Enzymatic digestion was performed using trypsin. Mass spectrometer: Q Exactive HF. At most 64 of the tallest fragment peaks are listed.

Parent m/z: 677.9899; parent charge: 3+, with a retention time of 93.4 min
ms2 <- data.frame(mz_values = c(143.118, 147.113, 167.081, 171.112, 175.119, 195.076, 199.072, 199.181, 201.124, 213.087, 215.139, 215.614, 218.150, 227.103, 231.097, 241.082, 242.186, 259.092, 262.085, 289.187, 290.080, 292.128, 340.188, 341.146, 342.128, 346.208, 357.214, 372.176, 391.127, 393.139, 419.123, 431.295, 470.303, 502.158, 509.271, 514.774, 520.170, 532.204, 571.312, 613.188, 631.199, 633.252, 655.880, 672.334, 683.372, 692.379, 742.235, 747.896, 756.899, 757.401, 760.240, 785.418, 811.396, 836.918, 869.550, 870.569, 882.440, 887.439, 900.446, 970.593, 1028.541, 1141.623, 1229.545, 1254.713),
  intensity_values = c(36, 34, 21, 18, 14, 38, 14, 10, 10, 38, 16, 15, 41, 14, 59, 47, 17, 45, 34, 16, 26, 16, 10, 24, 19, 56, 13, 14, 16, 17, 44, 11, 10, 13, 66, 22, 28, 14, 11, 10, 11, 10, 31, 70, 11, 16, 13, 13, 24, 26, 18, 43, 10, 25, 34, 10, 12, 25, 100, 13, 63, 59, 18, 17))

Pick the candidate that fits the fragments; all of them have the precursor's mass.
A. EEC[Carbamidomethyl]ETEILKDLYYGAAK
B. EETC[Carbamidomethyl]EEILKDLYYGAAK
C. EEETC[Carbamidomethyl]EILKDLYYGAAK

(B)

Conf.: almost certain
Fragment ions: y1 at 147.113; y2-NH3 at 201.124; y2 at 218.150; a2 at 231.097; b2-H2O at 241.082; int LK at 242.186; b2 at 259.092; int TC[Carbamidomethyl] at 262.085; y3 at 289.187; int C[Carbamidomethyl]E at 290.080; int YGA at 292.128; b3-H2O at 342.128; y4 at 346.208; int LKD at 357.214; int EEI at 372.176; int ETC[Carbamidomethyl] at 391.127; int C[Carbamidomethyl]EE at 419.123; b4-H2O at 502.158; y5 at 509.271; y9^2 at 514.774; b4 at 520.170; int C[Carbamidomethyl]EEI at 532.204; y10^2 at 571.312; b5-H2O at 631.199; y6 at 672.334; y12-H2O^2 at 683.372; y12^2 at 692.379; y13-H2O^2 at 747.896; y13^2 at 756.899; y13^2 isotope at 757.401; b6-H2O at 760.240; y7 at 785.418; y14^2 at 836.918; y8-H2O at 882.440; y15^2 at 887.439; y8 at 900.446; y9 at 1028.541; y10 at 1141.623; b10-H2O at 1229.545; y11 at 1254.713